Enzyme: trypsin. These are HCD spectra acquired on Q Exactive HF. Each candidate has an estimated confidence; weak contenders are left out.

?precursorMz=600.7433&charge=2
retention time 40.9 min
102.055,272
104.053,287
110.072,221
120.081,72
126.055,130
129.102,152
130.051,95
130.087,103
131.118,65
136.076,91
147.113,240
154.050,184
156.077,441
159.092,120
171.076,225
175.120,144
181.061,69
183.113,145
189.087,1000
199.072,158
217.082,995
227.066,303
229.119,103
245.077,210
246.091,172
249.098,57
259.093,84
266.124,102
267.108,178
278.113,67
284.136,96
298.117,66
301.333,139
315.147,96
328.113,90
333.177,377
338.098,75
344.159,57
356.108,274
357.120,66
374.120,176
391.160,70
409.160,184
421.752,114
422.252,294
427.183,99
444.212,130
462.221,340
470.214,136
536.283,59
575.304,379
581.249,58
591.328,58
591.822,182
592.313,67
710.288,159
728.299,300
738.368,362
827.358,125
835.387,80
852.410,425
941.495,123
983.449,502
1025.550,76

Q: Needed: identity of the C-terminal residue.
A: H, that is, histidine.

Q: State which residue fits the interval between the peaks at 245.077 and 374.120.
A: Measured gap 129.043 versus residue mass 129.043: a match to glutamate (E).

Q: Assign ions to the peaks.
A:
102.055 a1
110.072 Imm-H
156.077 y1
159.092 Imm-W
217.082 a2
227.066 b2-H2O
245.077 b2
266.124 y2-H2O
267.108 y2-NH3
284.136 y2
356.108 b3-H2O
374.120 b3
470.214 y3
581.249 y4-H2O
710.288 y5-H2O
728.299 y5

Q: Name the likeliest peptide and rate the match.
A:
- EDEVEEWQH: 99%